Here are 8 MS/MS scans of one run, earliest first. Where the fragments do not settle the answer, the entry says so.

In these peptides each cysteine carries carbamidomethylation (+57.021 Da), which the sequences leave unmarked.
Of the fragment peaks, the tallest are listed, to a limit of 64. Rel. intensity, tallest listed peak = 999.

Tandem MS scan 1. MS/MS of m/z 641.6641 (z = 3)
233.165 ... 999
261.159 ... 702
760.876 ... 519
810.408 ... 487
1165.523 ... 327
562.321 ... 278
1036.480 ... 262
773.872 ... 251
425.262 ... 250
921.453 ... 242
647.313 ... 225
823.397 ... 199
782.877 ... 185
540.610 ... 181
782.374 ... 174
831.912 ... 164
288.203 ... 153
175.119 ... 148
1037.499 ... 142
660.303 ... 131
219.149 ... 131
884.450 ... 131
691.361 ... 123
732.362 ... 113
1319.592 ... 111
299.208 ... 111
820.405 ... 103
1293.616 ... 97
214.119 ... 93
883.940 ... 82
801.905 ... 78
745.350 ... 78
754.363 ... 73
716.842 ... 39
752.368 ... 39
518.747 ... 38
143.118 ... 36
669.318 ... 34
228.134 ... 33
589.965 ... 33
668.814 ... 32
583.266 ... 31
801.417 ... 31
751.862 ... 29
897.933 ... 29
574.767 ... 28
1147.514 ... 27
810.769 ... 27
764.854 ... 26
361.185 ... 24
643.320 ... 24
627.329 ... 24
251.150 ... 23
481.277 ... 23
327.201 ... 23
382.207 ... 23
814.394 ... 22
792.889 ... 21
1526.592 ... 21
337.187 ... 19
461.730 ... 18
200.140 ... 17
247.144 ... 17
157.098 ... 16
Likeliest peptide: (+43.01)-IFVGGIKEDTEEHHLR - 50% or (+43.01)-LFVGGIKEDTEEHHLR - 50%
Mass alone cannot separate the I and L versions.
Marked peaks for the first candidate:
ion	m/z
b1	157.098
y1	175.119
int(VGG)	214.119
int(FV-CO)	219.149
int(GGI)	228.134
int(FV)	247.144
int(HL)	251.150
y2	288.203
int(GIK)	299.208
int(VGGI)	327.201
int(FVGG)	361.185
y3	425.262
y8^2	518.747
y14^3	540.610
y4	562.321
y9^2	583.266
y10^2	647.313
y5	691.361
y12^2	732.362
y13-NH3^2	752.368
y13^2	760.876
y14^2	810.408
y6	820.405
y15^2	883.940
y15^2+i	884.450
y7	921.453
y8	1036.480
y9-H2O	1147.514
y9	1165.523
y10	1293.616

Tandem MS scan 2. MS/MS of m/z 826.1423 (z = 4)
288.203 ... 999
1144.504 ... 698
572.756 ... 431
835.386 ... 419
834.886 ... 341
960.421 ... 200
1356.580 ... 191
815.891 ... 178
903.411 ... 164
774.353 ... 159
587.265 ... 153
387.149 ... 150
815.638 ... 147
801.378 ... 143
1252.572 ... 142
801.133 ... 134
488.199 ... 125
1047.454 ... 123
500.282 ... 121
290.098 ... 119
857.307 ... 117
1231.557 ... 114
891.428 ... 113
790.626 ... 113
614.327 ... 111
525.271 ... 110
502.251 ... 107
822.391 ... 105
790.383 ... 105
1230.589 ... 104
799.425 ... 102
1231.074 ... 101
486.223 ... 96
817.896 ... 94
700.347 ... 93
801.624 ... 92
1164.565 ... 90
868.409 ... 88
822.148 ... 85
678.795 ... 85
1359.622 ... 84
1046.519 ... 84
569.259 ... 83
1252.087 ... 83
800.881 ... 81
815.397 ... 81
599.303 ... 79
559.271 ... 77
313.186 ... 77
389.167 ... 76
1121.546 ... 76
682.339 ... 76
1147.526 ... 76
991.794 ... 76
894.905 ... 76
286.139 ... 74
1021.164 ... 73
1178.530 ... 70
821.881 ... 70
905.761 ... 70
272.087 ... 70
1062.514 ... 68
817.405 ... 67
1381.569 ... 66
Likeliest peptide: TPSSDVLVFDYTK(+43.01)HPSKPDPSGECNPDLR - 95%
Mods: carbamylation on K13
Mass error: +1.3 ppm
Order not fixed by the main ion series: P2-S3, S4-D5, D10-H14, P15-K17, P18-D19, P26-D27, L28-R29
Marked peaks:
ion	m/z
int(SSD-H2O)	272.087
b3	286.139
y2	288.203
int(SSD)	290.098
int(PSK)	313.186
int(PSSD)	387.149
int(SSDV)	389.167
int(PSSDV)	486.223
b5	488.199
y4	500.282
a6	559.271
b6-H2O	569.259
y10^2	572.756
b6	587.265
int(PSSDVL)	599.303
y5	614.327
y12^2	678.795
b7-H2O	682.339
b7	700.347
y6	774.353
b8	799.425
y28^4	800.881
y28^4+i	801.133
y28^4+2i	801.378
y28^4+3i	801.624
b14^2	817.405
precursor-NH3^4	821.881
y15^2	834.886
y15^2+i	835.386
y16-NH3^2	894.905
y7	903.411
y23^3	905.761
y8	960.421
y9	1047.454
y10	1144.504
y20^2	1178.530
y21^2	1252.087
y12	1356.580

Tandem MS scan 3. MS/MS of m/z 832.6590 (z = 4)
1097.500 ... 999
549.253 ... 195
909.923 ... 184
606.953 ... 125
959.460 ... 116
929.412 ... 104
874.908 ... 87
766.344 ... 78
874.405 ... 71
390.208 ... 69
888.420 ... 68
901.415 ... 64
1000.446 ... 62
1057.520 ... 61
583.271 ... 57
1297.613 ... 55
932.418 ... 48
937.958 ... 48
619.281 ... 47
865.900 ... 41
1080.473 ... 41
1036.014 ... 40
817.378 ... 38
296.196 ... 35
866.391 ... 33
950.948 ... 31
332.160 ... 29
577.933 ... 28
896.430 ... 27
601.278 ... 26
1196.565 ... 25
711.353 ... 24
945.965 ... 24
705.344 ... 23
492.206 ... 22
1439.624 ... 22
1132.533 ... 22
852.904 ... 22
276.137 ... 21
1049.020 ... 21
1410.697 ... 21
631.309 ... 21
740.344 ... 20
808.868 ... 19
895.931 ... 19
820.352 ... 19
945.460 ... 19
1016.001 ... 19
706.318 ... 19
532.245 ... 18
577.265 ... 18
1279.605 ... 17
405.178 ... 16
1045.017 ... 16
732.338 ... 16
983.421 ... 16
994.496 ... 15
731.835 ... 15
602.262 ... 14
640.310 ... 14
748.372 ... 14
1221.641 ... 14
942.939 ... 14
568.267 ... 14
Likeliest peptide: M(+15.99)KETAENYLGHTAK(+43.01)NAVITVPAYFNDSQR - 98%
Mods: oxidation on M1 and carbamylation on K14
Mass error: +2.4 ppm
Order not fixed by the main ion series: M1-K2, T4-A5, E6-N7, L9-A13, N25-D26, S27-R29
Marked peaks:
ion	m/z
b2	276.137
int(PAY)	332.160
y3	390.208
b3	405.178
b8^2	492.206
y9^2	549.253
b5	577.265
b15^3	583.271
b16^3	606.953
y5	619.281
y11-H2O^2	640.310
b19^3	711.353
b13^2	731.835
b13^2+i	732.338
y6	766.344
b14-NH3^2	808.868
b14^2	817.378
b7	820.352
b15-NH3^2	865.900
b15^2	874.405
b15^2+i	874.908
b16-NH3^2	901.415
b16^2	909.923
y7	929.412
b17-NH3^2	950.948
b17^2	959.460
b8	983.421
y8	1000.446
b18^2	1016.001
b19-H2O^2	1057.520
y9-NH3	1080.473
y9	1097.500
y10	1196.565
y11-H2O	1279.605
y11	1297.613
y12	1410.697

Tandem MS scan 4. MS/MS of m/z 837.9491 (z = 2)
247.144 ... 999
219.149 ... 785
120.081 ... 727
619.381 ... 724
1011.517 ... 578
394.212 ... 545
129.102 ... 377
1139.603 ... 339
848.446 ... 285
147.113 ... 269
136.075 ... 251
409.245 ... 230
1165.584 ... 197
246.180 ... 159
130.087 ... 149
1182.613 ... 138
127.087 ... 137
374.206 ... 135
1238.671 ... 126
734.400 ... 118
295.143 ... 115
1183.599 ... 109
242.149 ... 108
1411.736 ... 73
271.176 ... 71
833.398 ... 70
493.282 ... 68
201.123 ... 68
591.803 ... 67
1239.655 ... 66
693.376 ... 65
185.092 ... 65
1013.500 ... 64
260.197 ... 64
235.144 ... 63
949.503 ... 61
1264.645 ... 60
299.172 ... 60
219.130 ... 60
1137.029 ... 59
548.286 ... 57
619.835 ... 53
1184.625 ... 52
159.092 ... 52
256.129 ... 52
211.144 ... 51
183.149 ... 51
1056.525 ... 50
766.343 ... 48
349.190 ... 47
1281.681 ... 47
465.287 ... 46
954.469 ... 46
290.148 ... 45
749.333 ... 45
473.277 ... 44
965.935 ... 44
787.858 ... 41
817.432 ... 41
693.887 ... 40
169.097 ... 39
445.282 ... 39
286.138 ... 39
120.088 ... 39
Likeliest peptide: (+43.01)-VFFVKYNDPIYVK - 85% or VFFVK(+43.01)YNDPIYVK - 15%
The fragments leave the site open.
Mods: carbamylation on the N-terminus
Mass error: +1.1 ppm
Order not fixed by the main ion series: V1-F2, P9-I10
Marked peaks for the first candidate:
ion	m/z
F immonium	120.081
y1-H2O	129.102
y1-NH3	130.087
Y immonium	136.075
y1	147.113
int(PI-CO)	183.149
int(PI)	211.144
int(FV-CO)	219.149
y2	246.180
int(FV)	247.144
b2	290.148
int(FF)	295.143
int(PIY)	374.206
int(FFV)	394.212
y3	409.245
int(PIYV)	473.277
y5	619.381
y10^2	619.835
y11^2	693.376
y6	734.400
y7	848.446
y8	1011.517
b8	1056.525
y9	1139.603
y10	1238.671

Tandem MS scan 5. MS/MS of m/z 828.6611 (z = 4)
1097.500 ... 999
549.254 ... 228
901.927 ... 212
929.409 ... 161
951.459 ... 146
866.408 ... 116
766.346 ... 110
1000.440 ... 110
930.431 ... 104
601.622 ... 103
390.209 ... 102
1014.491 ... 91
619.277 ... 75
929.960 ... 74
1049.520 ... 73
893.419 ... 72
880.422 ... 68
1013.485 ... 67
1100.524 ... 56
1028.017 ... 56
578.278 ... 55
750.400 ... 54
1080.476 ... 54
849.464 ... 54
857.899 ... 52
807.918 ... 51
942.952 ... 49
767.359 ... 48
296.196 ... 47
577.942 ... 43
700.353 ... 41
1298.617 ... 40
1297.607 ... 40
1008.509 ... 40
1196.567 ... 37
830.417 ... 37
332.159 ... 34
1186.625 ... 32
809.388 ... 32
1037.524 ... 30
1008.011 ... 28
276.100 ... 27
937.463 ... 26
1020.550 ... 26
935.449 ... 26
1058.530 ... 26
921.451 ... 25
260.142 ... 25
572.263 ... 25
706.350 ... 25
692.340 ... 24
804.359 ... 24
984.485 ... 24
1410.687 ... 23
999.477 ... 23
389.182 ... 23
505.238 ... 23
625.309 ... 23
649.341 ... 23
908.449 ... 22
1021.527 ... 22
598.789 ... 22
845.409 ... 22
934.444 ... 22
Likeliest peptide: (+43.01)-MKETAENYLGHTAKNAVITVPAYFNDSQR - 85% or MKETAENYLGHTAK(+43.01)NAVITVPAYFNDSQR - 5%
The fragments leave the site open.
Mods: carbamylation on the N-terminus
Mass error: +3.4 ppm
Order not fixed by the main ion series: M1-K14, S27-R29
Marked peaks for the first candidate:
ion	m/z
int(PAY)	332.159
y3	390.209
y4	505.238
y9^2	549.254
b15^3	577.942
b15^3+i	578.278
y10^2	598.789
b16^3	601.622
y5	619.277
y6	766.346
b14^2	809.388
b15-NH3^2	857.899
b15^2	866.408
b16-NH3^2	893.419
b16^2	901.927
y7	929.409
b17-NH3^2	942.952
b17^2	951.459
b18-NH3^2	999.477
y8	1000.440
b18^2	1008.011
b18^2+i	1008.509
b19-H2O^2	1049.520
b19^2	1058.530
y9-NH3	1080.476
y9	1097.500
y10	1196.567
y11	1297.607
y11+i	1298.617
y12	1410.687

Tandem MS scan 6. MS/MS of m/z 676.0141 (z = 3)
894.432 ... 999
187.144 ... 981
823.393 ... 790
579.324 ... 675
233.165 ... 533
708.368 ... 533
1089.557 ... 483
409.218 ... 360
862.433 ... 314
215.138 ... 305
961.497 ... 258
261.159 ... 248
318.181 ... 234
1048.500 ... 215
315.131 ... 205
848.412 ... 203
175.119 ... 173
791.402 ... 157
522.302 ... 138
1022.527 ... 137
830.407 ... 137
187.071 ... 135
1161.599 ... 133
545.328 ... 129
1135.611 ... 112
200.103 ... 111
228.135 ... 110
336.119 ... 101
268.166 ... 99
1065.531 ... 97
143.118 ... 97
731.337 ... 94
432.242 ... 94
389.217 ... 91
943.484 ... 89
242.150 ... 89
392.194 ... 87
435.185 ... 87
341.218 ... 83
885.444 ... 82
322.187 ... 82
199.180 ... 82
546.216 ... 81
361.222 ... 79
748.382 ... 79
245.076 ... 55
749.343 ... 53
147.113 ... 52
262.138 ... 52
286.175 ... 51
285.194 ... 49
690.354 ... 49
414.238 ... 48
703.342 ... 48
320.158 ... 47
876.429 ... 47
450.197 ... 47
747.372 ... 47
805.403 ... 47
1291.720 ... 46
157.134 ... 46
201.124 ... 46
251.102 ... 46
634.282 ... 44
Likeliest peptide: TIAQDYGVLK(+43.01)ADEGISFR - 99%
Mods: carbamylation on K10
Mass error: +1.8 ppm
Order not fixed by the main ion series: T1-I2, D5-G7
Marked peaks:
ion	m/z
y1	175.119
int(AD)	187.071
a2	187.144
int(AQ)	200.103
int(IS)	201.124
b2	215.138
int(DE)	245.076
b3-H2O	268.166
int(LK(+43.01))	285.194
b3	286.175
int(AQD)	315.131
int(YGV)	320.158
y2	322.187
int(DYG)	336.119
y3-NH3	392.194
y3	409.218
b4	414.238
int(DYGV)	435.185
y4	522.302
y5	579.324
y6-H2O	690.354
y6	708.368
b7-H2O	731.337
b7	749.343
y7	823.393
b8-H2O	830.407
b8	848.412
y8-H2O	876.429
y8	894.432
b9-H2O	943.484
b9	961.497
y9-NH3	1048.500
y9	1065.531
y10-NH3	1161.599
Looks chimeric with: FLGAVAMDLGIDK, 2+, precursor 675.36. Ions: y1 147.113, b2 261.159, y2 262.138, b3 318.181, b4 389.217, y4 432.242, y5 545.328, y8 862.433, y11 1089.557

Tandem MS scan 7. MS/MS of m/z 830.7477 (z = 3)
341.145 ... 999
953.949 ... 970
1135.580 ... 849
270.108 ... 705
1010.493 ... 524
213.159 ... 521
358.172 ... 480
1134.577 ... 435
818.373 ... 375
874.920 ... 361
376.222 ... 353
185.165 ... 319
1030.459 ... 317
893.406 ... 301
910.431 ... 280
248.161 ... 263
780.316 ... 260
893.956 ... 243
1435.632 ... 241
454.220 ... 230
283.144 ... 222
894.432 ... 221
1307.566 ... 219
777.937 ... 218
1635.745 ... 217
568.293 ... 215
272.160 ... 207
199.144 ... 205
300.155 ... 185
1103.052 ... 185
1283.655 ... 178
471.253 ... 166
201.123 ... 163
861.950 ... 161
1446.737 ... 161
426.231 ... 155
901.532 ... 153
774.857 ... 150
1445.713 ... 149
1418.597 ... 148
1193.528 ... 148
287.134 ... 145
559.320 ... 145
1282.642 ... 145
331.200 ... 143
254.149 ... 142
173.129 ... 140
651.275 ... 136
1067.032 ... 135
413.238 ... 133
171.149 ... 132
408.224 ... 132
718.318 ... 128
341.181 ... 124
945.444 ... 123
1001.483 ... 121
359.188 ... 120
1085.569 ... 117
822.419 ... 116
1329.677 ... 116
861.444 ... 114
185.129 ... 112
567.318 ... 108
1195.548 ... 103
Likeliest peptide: (+43.01)-KDALLSALSIQNYHLECNETK - 98%
Mods: carbamylation on the N-terminus
Mass error: -0.3 ppm
Order not fixed by the main ion series: K1-D2, C17-E19, T20-K21
Marked peaks:
ion	m/z
int(LS-CO)	173.129
int(AL)	185.129
int(LS)	201.123
y2	248.161
int(LSA-H2O)	254.149
b2-NH3	270.108
int(LSA)	272.160
b2	287.134
int(DAL)	300.155
b3-NH3	341.145
b3	358.172
y3-H2O	359.188
int(DALL)	413.238
b4	471.253
b5-NH3	567.318
y5	651.275
y11^2	718.318
y12^2	774.857
y6	780.316
y13^2	818.373
y14^2	874.920
y7	893.406
y15^2	910.431
y16-NH3^2	945.444
y16^2	953.949
y17-H2O^2	1001.483
y17^2	1010.493
y8	1030.459
y18^2	1067.032
y9	1193.528
y10	1307.566
y11-NH3	1418.597
y11	1435.632
y13	1635.745

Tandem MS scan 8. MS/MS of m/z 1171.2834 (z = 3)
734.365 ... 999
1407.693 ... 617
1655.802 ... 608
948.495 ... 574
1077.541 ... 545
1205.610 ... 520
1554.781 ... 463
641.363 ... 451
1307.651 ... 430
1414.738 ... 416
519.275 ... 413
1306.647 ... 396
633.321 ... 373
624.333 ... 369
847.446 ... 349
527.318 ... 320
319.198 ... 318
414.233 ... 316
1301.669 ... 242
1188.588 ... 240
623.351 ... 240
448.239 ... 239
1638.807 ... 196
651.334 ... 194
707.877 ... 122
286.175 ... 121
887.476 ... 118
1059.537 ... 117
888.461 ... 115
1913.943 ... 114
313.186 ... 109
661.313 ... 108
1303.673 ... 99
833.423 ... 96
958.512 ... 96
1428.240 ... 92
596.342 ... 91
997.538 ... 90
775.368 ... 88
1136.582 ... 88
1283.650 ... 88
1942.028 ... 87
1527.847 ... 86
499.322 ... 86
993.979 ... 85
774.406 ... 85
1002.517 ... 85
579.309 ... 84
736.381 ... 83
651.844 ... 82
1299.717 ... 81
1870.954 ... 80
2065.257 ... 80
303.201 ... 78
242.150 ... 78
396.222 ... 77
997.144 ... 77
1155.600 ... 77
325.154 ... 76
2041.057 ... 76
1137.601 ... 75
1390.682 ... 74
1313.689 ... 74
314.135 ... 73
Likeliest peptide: TLAQLNPESSLFIIASK(+43.01)TFTTQETITNAETAK - 99%
Mods: carbamylation on K17
Mass error: +5.4 ppm
Order not fixed by the main ion series: T1-A3, P7-F12, S16-K17, T30-K32
Marked peaks:
ion	m/z
int(QL)	242.150
b3	286.175
int(LAQ)	313.186
int(PES)	314.135
y3	319.198
b4-H2O	396.222
b4	414.233
y4	448.239
a5	499.322
y5	519.275
b5	527.318
b6-H2O	623.351
b6-NH3	624.333
y6	633.321
b6	641.363
int(PESSLF)	661.313
y7	734.365
y8	847.446
y9	948.495
y10-H2O	1059.537
y10	1077.541
b11-H2O	1136.582
y11-NH3	1188.588
y11	1205.610
b12-H2O	1283.650
b12	1301.669
y12	1306.647
y12+i	1307.651
y13-NH3	1390.682
y13	1407.693
b13	1414.738
b14	1527.847
y14	1554.781
y15-NH3	1638.807
y15	1655.802
y17	1913.943

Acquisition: The sample originates from Homo sapiens. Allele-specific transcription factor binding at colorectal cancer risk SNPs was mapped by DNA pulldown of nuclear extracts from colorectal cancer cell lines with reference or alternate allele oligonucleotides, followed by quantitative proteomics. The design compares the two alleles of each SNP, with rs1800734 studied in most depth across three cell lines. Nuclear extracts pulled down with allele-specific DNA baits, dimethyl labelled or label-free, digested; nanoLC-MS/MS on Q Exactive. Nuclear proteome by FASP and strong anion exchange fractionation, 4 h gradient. Conditions of this sample: strain: LoVo. Digestion protease: trypsin. Method used for fragmentation: HCD.